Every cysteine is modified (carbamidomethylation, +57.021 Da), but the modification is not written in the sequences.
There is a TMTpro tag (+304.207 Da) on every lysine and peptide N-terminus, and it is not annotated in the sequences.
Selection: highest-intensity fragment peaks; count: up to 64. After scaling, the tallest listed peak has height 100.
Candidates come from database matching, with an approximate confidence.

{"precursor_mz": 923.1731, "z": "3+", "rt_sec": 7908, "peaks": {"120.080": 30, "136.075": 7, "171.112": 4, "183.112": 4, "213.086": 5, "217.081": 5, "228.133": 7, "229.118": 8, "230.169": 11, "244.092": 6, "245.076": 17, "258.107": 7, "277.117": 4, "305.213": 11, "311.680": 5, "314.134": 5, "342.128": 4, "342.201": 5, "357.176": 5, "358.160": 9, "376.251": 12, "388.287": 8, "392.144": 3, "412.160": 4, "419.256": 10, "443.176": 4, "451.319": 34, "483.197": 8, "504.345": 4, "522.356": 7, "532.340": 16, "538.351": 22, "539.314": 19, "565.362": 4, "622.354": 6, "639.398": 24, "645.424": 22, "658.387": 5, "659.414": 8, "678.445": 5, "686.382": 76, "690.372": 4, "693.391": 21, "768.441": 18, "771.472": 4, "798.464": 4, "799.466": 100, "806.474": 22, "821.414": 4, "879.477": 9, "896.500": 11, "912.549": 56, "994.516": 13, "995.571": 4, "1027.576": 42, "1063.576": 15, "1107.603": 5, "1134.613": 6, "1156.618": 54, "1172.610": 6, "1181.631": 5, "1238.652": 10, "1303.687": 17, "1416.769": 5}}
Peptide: AYFILDEFLLGGEVQETSK
Confidence: 99%
Modified residues: only the fixed ones | Molecular formula: C116[13C]14H201N23[15N]4O38 | Theoretical neutral mass: 2766.4977 Da | Share of listed intensity explained: 73% | Bond coverage: 17 of 18 | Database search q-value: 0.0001 | Precursor neutral mass: 2766.497 Da | Stretches of unproven order: G12-E13
Assigned peaks:
* 120.080 = imm(F)
* 136.075 = imm(Y)
* 171.112 = int LG
* 217.081 = int DE-CO
* 228.133 = int VQ
* 229.118 = int LD
* 244.092 = int GGE
* 245.076 = int DE
* 258.107 = int QE
* 277.117 = int EF
* 305.213 = whole tag
* 342.201 = int ILD
* 357.176 = int EVQ
* 358.160 = int LDE
* 376.251 = b1
* 392.144 = int DEF
* 451.319 = y1
* 538.351 = y2
* 539.314 = b2
* 639.398 = y3
* 658.387 = a3
* 686.382 = b3
* 768.441 = y4
* 771.472 = a4
* 799.466 = b4
* 879.477 = y5-NH3
* 896.500 = y5
* 912.549 = b5
* 995.571 = y6
* 1027.576 = b6
* 1156.618 = b7
* 1181.631 = y8
* 1238.652 = y9
* 1303.687 = b8
* 1416.769 = b9

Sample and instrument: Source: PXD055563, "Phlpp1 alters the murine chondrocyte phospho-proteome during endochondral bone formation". Sample species: Mus musculus. Sample conditions: material: chondrocytes; extract: total protein (unenriched); fraction: 10. The peptides result from digestion with trypsin. Spectrometer: Orbitrap Fusion Lumos.